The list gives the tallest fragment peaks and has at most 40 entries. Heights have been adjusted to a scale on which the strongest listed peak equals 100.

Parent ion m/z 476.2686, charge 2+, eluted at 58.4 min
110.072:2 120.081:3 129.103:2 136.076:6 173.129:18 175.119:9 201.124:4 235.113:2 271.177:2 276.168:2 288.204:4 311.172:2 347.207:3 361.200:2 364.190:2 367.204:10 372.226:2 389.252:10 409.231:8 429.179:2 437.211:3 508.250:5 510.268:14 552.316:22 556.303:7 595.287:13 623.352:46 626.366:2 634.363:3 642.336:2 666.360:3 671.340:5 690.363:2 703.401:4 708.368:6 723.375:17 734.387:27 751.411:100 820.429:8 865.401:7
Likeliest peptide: SIQAYTLR (almost certain)
Modifications: none | Elemental formula: C42H70N12O13 | Backbone bonds with an ion: 6 of 7 | Precursor neutral mass: 950.523 Da | Stretches of unproven order: S1-I2
Matched peaks:
751.411,y(6)
623.352,y(5)
734.387,y(6)-NH3
552.316,y(4)
173.129,a(2)
367.204,y(6)-H2O++
389.252,y(3)
175.119,y(1)
136.076,Imm-Y
201.124,b(2)
288.204,y(2)
271.177,y(2)-NH3
372.226,y(3)-NH3
311.172,b(3)-H2O

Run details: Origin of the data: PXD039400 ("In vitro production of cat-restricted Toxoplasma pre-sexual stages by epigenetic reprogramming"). Organisms in this study: Homo sapiens and Toxoplasma gondii RH. The sample: strain: RH AP2XII-1 mAID / AP2XI-2 mAID; material: infected human foreskin fibroblast cells; genotype: AP2XII-1 and AP2XI-2 conditional double knockdown (auxin-inducible degron); treatment: indole-3-acetic acid (AP2 depletion); time: 48 h; medium: DMEM with 10% fetal bovine serum. The digest was prepared with trypsin. Instrument used: Q Exactive HF.